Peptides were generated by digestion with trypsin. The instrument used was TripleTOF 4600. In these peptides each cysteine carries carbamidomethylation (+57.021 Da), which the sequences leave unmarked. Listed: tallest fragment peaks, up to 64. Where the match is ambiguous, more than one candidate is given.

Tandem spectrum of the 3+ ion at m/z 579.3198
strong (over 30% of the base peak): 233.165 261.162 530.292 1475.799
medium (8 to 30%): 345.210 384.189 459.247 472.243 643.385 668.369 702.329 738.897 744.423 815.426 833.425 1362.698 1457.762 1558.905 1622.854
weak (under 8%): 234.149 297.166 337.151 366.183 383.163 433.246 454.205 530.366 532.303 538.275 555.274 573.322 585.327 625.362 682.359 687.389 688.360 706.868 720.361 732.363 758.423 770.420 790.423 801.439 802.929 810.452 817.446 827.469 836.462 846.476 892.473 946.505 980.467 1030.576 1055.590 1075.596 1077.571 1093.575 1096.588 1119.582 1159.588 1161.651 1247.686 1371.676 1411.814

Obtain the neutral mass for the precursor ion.
It is 1734.938 Da, since (m/z − 1.00728) × 3 gives that value.

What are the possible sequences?
1. LFLDKDLM(ox)TLPAQSK | confident, 99%

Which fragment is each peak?
y_2 +SK 234.149, y_4 +AQ 433.246, y_5 +P 530.292, y_6 +L 643.385, y_7 +T 744.423, y_10 +DLM(ox) 1119.582, y_11 +K 1247.686, y_12 +D 1362.698, y_13 +L 1475.799, y_14 +F 1622.854, b_2 +LF 261.162, b_9 1093.575, y_6-H2O 625.362, y_10-CH4SO 1055.590, y_13-H2O 1457.762, y_14-H2O²⁺ 802.929, b_7-H2O 827.469, b_9-H2O²⁺ 538.275, a_2 233.165, precursor-H2O³⁺ 573.322, int(PAQS) 384.189, int(LDKD) 472.243

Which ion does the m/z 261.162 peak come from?
What appears at m/z 261.162 is b_2, namely the first 2 residues (LF), charge 1+.

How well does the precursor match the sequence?
A theoretical m/z of 579.3148 puts the error at +8.6 ppm.